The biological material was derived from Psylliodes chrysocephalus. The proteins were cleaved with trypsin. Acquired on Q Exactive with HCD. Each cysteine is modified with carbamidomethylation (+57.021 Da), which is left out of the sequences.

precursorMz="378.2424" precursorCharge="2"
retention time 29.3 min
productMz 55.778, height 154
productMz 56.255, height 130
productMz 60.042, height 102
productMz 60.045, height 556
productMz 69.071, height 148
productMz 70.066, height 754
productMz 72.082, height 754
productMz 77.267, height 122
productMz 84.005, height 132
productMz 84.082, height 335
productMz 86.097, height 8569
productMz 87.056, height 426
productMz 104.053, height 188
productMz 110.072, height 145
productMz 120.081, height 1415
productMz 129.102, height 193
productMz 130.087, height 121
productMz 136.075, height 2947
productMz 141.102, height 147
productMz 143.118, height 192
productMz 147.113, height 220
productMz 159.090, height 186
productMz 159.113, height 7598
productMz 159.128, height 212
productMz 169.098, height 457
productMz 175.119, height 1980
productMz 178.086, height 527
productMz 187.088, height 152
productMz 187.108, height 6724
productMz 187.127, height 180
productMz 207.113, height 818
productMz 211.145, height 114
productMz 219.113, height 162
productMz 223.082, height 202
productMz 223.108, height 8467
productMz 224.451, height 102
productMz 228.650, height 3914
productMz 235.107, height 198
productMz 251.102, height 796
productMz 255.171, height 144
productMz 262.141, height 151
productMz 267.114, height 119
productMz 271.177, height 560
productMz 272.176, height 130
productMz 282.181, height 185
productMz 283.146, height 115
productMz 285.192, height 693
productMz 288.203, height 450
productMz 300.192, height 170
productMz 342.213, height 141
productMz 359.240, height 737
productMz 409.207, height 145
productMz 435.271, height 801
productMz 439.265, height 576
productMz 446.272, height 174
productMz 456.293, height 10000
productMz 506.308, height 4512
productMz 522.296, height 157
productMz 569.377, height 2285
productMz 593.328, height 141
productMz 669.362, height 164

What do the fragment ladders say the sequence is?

The uncharged mass of the precursor at m/z 378.2424 (2+) is 754.470 Da.

Start at 19.018 (water plus a proton) and follow the y series from the C-terminus:
y1 175.119: +156.101 = R
y2 288.203: +113.084 = L/I
y3 359.240: +71.037 = A
y4 456.293: +97.053 = P
y5 569.377: +113.084 = L/I
MH+ exceeds the last y ion by 186.10, corresponding to a gap consistent with S + V

Reading from the N-terminal end, the b series starts at a proton (1.007):
b2 187.108: +186.101 = a gap consistent with S + V
b3 300.192: +113.084 = L/I

These steps get as far as (186.101 Da)LPALR, leaving the gaps open. L is written for L/I.

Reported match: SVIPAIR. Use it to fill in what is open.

186.101: SV, 186.100 by calculation
The peptide's calculated mass is 754.470 Da.

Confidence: 98%
Peak labels:
456.29: y4
86.10: imm L/I
159.11: a2
187.11: b2
228.65: y4++
569.38: y5
175.12: y1
70.07: imm P
72.08: imm V
359.24: y3
285.19: y5++
439.27: y4-NH3
271.18: y2-NH3
60.05: a1
169.10: b2-H2O
288.20: y2
282.18: b3-H2O
300.19: b3
342.21: y3-NH3
211.15: IP internal